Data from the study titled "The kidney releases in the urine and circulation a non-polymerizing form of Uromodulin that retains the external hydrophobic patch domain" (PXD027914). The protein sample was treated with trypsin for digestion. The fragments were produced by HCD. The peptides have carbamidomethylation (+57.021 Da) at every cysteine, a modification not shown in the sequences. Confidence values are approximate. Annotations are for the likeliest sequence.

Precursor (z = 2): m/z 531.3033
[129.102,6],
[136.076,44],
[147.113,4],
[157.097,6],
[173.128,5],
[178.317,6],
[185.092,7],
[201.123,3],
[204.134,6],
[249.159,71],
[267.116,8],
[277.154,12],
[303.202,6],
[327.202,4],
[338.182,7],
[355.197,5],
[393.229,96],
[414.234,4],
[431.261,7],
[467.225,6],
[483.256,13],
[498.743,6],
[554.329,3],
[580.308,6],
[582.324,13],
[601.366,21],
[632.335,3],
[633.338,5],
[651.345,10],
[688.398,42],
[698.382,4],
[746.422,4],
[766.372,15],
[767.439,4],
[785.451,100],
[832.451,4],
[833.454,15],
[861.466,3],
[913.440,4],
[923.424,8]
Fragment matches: 147.11: y1+; 204.13: y2+; 303.20: y3+; 431.26: y4+; 601.37: y6+; 688.40: y7+; 785.45: y8+; 393.23: y8++; 277.15: b2+; 129.10: y1-H2O+; 414.23: y4-NH3+; 767.44: y8-H2O+; 249.16: a2+; 157.10: int(VG); 185.09: int(PS); 355.20: int(LPSG); 483.26: int(PSGIQ); 582.32: int(PSGIQV); 136.08: immonium Y
Likeliest peptide: YLPSGIQVGK (confidence 0.99)
Formula: C49H80N12O14; Backbone bonds with an ion: 7 of 9; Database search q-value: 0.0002; Observed mass: 1060.592 Da; Order not fixed by the main ion series: Y1-L2, G5-I6
Further peaks fit a co-eluting peptide: M[Oxidation]FDAIEYR, 2+, precursor 530.74. Ions: 338.18: y2+; 467.23: y3+; 580.31: y4+; 651.35: y5+; 766.37: y6+; 913.44: y7+